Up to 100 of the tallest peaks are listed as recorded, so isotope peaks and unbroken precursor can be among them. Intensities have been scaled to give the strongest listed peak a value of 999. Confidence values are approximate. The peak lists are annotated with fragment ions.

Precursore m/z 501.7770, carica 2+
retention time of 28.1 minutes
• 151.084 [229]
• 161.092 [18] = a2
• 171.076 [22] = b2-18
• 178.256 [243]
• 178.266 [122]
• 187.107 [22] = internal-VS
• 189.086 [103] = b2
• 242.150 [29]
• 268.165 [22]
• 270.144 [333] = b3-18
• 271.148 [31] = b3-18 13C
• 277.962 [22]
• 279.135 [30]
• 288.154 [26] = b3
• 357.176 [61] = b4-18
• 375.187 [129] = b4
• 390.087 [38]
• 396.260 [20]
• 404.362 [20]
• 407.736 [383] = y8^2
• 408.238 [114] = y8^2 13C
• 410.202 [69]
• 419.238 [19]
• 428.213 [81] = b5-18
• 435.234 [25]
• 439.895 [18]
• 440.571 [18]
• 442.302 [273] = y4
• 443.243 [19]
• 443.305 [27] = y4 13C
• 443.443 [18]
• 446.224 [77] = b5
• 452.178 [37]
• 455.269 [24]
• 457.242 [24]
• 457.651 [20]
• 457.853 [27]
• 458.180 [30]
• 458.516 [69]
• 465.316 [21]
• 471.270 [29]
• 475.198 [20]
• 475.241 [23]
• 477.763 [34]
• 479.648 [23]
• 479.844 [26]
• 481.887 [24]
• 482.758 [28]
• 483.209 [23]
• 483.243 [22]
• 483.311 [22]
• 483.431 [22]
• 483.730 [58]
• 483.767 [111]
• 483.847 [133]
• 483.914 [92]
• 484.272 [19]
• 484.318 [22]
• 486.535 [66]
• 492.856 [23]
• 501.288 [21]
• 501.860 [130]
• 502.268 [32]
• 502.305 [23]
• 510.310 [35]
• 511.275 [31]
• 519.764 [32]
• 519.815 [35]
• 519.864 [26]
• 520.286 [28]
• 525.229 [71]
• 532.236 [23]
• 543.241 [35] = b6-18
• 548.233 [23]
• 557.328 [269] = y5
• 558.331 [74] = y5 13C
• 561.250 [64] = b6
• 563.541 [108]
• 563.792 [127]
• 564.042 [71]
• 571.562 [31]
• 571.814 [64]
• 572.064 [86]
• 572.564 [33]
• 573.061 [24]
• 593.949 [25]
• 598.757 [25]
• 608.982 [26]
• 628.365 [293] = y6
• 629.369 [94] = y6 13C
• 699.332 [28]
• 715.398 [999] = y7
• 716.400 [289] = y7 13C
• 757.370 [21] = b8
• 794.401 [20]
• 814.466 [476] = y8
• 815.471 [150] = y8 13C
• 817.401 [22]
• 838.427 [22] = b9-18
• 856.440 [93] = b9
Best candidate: STVSADPVVK
Estimated probability: 99%
Mods: none
Chemical formula: C43H75N11O16
Theoretical neutral mass: 1001.5393 Da
Precursor error: +0.1 ppm
Matched intensity: 59%
Backbone bonds with an ion: 7 of 9
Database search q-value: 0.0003
Residues whose order the peaks leave open: S1-T2, P7-V8

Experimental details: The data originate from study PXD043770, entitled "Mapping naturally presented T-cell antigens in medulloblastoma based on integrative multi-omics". The sample was taken from Homo sapiens. The sample: material: brain tumor tissue; clinical group: medulloblastoma; extract: HLA class I immunoprecipitation (W6/32). The peptides were analyzed without enzymatic digestion. Mass spectrometer Orbitrap Fusion Lumos, fragmentation CID.